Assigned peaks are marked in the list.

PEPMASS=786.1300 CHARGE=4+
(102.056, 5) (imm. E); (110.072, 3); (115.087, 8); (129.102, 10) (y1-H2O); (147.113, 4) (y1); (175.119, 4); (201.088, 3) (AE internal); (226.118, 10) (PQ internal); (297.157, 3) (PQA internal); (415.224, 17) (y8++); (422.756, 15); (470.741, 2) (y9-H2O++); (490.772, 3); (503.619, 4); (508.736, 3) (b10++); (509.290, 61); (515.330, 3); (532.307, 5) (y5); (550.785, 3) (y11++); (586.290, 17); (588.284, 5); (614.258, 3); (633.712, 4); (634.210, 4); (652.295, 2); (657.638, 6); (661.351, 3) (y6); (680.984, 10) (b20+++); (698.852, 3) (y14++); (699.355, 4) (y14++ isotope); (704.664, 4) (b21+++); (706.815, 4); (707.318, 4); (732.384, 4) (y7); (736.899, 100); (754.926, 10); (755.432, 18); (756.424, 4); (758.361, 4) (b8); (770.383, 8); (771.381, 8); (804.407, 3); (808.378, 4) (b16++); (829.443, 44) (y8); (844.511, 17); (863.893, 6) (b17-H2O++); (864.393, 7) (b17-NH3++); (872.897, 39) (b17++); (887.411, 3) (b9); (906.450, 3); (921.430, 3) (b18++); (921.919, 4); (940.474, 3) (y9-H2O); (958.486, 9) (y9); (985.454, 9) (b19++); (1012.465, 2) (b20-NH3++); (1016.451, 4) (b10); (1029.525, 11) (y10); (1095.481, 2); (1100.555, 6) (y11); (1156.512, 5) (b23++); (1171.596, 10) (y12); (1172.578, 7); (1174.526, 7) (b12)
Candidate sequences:
1. KAEGAATEEEGTPKESEPQAAAEPAEAKEGK via the M+1 peak: highly likely
Modifications: none; Bonds covered: 16 of 30; Protein: Brain acid soluble protein 1 (BASP1, P80723); Position in protein: 25-55; Organism: Homo sapiens; Residues the ladder does not order: K1-E8, G11-T12, P13-S16, A27-G30

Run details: Derived from Homo sapiens. Recorded for this sample: strain: HCC1937; material: cells; extract: HLA class I bound peptides (immunoprecipitation); method: Q Exactive. Fragmentation by HCD.